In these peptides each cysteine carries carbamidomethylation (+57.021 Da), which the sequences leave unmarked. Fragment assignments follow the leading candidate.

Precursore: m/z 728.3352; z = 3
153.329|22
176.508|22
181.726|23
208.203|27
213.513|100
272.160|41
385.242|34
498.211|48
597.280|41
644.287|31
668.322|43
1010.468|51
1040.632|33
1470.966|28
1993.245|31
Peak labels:
y3	498.21
y4	597.28
y5	668.32
y8	1010.47
Assignment: VVHAFDM(ox)EDLGDK(ac)AVYCR
Match probability: 0.60
Not ruled out: none
Measured neutral mass: 2181.984 Da

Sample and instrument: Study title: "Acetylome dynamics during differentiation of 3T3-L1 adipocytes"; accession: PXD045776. The sample was obtained from Mus musculus. The protease here was trypsin. The instrument in this experiment was Q Exactive HF.